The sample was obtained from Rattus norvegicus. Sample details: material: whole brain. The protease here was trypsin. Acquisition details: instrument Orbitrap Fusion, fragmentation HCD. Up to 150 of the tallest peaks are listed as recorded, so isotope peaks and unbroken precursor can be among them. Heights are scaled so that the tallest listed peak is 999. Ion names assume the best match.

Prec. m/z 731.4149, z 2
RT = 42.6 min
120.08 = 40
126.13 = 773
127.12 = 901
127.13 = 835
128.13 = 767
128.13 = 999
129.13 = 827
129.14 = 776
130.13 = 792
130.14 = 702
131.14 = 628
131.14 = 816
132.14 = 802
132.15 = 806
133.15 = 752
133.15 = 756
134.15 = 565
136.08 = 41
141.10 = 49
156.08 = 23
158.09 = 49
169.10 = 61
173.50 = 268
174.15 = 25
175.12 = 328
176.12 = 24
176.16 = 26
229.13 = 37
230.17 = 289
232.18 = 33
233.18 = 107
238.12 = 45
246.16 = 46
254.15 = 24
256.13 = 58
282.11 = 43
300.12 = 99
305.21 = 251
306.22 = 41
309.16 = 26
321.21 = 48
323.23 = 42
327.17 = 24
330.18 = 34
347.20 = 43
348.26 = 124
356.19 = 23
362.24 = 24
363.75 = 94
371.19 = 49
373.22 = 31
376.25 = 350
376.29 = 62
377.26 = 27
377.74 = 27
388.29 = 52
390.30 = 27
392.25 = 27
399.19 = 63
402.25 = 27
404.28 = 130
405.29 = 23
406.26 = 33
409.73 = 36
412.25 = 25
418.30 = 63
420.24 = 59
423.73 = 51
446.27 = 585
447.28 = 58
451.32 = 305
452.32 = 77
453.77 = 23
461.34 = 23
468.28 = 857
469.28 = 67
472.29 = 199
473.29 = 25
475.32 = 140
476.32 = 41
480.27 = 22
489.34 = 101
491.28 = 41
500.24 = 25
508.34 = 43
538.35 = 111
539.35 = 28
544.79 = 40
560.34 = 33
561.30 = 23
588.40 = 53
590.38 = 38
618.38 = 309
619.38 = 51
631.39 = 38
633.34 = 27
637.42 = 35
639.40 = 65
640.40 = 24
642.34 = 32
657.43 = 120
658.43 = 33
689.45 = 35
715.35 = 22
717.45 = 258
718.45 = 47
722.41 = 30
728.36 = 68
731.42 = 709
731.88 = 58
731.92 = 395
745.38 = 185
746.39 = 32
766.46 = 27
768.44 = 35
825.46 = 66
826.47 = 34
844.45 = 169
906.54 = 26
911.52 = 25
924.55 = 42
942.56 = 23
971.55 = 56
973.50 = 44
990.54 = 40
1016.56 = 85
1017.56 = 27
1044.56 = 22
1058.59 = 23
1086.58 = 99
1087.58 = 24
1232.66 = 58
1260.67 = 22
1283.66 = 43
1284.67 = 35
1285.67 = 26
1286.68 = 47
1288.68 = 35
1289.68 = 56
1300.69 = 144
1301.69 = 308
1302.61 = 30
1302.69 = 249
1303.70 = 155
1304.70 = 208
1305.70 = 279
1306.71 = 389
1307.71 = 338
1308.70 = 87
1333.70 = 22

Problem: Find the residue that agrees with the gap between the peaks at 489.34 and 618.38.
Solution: A difference of 129.04 is observed; it matches glutamate (E), residue mass 129.04.

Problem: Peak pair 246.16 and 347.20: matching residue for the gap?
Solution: The step is 101.04; threonine (T) has residue mass 101.05 and matches it.

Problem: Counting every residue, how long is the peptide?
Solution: A total of 11 residues.

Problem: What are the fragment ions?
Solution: 175.12 -> y1, 246.16 -> y2, 347.20 -> y3, 446.27 -> y4, 561.30 -> y5, 745.38 -> y7, 844.45 -> y8, 973.50 -> y9, 1086.58 -> y10, 376.25 -> b1, 489.34 -> b2, 618.38 -> b3, 717.45 -> b4, 1016.56 -> b7, 158.09 -> y1-NH3, 229.13 -> y2-NH3, 330.18 -> y3-NH3, 728.36 -> y7-NH3, 348.26 -> a1, 461.34 -> a2, 590.38 -> a3, 689.45 -> a4, 722.41 -> precursor-H2O^2+, 731.42 -> precursor^2+, 282.11 -> PSD-H2O internal, 300.12 -> PSD internal, 399.19 -> VPSD internal, 500.24 -> PSDVT internal, 305.21 -> cleaved tag, 126.13 -> reporter, 127.12 -> reporter, 127.13 -> reporter, 128.13 -> reporter, 128.13 -> reporter, 129.13 -> reporter, 129.14 -> reporter, 130.13 -> reporter, 130.14 -> reporter, 131.14 -> reporter, 131.14 -> reporter, 132.14 -> reporter, 132.15 -> reporter, 133.15 -> reporter, 133.15 -> reporter, 134.15 -> reporter, 176.12 -> y1 13C, 306.22 -> cleaved tag 13C, 377.26 -> b1 13C, 447.28 -> y4 13C, 619.38 -> b3 13C, 718.45 -> b4 13C, 731.92 -> precursor^2+ 13C, 746.39 -> y7 13C, 1017.56 -> b7 13C, 1087.58 -> y10 13C

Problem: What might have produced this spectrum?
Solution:
  [+304.2071]-ALEVPSDVTAR (99%)